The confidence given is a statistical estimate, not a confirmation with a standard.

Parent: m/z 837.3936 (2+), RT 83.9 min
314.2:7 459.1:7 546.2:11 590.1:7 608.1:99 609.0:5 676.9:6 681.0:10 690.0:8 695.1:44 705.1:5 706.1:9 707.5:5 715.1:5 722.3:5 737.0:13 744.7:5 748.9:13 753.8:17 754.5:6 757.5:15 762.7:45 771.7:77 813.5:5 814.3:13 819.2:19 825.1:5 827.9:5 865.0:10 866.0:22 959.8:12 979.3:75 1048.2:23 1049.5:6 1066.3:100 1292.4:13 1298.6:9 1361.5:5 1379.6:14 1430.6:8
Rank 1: WLHGNEELSPESYL
Probability: 99%
Modifications: none
Theoretical neutral mass: 1672.7733 Da
Precursor mass error: -0.4 ppm
Share of listed intensity explained: 67%
Bond coverage: 7 of 13
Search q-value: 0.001
Observed mass: 1672.773 Da
Cleavage: one end was not made by the enzyme
Stretches of unproven order: L2-N5, E7-L8, S9-E11
Annotated peaks: 608.1 [y5 or b5], 695.1 [y6], 737.0 [b6], 744.7 [y13^2], 762.7 [b13-H2O^2], 771.7 [b13^2], 979.3 [b8], 1048.2 [b9-H2O or y9-H2O], 1066.3 [y9], 1292.4 [b11], 1361.5 [b12-H2O], 1379.6 [b12]

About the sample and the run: Proteins were cut into peptides with trypsin. Instrument: Orbitrap Fusion Lumos (fragmentation by CID). Fragment m/z values are accurate only to about 0.5.